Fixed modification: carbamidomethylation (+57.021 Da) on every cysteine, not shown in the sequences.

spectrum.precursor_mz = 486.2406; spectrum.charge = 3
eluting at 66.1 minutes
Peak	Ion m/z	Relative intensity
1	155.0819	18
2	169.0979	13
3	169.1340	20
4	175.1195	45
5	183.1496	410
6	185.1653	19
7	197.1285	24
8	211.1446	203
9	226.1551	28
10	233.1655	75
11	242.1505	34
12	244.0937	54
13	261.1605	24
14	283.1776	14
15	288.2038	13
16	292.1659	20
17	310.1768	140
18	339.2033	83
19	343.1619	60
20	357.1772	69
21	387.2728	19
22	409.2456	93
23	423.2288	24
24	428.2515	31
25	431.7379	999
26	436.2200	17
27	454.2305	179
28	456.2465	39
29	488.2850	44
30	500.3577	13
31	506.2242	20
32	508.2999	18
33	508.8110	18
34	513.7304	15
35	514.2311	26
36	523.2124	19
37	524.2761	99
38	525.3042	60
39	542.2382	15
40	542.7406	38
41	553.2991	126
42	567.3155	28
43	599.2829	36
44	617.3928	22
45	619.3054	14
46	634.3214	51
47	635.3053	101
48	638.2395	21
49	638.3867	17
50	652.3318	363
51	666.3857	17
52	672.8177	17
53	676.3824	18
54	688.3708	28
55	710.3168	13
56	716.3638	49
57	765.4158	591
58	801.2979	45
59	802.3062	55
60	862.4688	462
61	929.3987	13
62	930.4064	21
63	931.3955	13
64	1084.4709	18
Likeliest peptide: IFLGPKYDCMGR
Probability correct: 0.90
Molecular formula: C65H101N17O17S2; Calculated monoisotopic mass: 1455.7003 Da; Backbone bonds with an ion: 8 of 11; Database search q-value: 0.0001; Measured neutral mass: 1455.700 Da
Peaks accounted for:
ion	m/z
y1	175.1195
a2	233.1655
b2	261.1605
y8(2+)	513.7304
y4	523.2124
y9(2+)	542.2382
y5	638.2395
y6	801.2979
y7	929.3987

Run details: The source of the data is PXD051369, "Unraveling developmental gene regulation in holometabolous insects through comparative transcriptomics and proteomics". Material from Bombyx mori was analysed. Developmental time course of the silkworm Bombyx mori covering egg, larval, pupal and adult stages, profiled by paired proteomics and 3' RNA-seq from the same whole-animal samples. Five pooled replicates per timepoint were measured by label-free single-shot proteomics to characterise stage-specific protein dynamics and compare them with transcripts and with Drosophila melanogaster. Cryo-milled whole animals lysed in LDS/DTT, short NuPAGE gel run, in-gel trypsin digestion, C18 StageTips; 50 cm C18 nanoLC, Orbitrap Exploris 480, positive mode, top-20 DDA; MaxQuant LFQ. The sample: material: whole animal; time: pupa, day 3 post-pupation; stage: pupa. The enzyme used for digestion was trypsin. The mass spectrometer used was Orbitrap Exploris 480, with HCD as the fragmentation method.